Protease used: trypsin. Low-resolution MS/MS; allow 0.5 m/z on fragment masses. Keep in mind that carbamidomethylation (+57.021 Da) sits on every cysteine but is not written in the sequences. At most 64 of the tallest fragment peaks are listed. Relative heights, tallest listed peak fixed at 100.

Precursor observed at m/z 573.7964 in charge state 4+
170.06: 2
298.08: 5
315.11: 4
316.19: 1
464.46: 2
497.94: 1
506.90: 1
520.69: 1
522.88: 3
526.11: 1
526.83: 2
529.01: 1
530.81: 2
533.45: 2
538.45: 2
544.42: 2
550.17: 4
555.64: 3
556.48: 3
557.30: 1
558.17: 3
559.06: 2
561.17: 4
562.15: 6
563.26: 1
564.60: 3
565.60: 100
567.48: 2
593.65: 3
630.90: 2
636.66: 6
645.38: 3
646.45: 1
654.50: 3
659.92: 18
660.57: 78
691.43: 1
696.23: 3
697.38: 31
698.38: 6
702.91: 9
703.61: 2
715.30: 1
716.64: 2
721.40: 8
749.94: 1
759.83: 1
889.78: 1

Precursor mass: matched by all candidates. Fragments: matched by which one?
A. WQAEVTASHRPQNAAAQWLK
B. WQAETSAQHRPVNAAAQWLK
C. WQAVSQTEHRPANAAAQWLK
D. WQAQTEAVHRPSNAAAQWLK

(B)

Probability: 0.99
Assigned peaks:
645.38	y5
659.92	y18³⁺
702.91	y19³⁺
315.11	b2
298.08	b2-NH3
646.45	y5+i